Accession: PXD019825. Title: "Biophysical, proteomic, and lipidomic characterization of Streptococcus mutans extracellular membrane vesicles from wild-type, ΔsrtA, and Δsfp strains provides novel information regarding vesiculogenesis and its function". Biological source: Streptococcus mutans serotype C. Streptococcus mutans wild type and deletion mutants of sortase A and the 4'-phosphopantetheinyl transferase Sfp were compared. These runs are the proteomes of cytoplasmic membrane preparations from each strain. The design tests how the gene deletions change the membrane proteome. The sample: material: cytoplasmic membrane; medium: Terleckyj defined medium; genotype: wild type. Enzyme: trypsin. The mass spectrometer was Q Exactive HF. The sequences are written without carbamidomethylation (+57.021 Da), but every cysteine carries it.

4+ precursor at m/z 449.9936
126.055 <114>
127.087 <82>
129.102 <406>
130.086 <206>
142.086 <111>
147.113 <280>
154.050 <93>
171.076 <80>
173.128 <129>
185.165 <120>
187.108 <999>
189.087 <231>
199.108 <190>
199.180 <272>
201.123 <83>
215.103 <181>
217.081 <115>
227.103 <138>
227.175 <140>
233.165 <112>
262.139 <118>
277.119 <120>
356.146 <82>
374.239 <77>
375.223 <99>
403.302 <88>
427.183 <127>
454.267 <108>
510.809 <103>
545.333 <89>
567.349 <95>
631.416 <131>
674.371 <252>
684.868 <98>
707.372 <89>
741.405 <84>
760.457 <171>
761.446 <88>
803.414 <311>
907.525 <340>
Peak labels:
y(1)-H2O 129.102
y(1)-NH3 130.086
y(1) 147.113
a(2) 189.087
b(2) 217.081
y(4) 374.239
y(12) 2+ 684.868
y(7) 707.372
y(13) 2+ 741.405
Ranking:
  SEVITRFEKGFEAGVK, probability 0.90
Theoretical neutral mass: 1795.9468 Da
Error: -0.9 ppm
Bond coverage: 6 of 15
Source protein: BMP family protein (lpp, Q4U3W7)
Species: Streptococcus mutans
Looks chimeric with: DVLLFELDKKK [z=3] - b(2) 215.103, y(3) 403.302, y(5) 631.416, y(6) 760.457, y(7) 907.525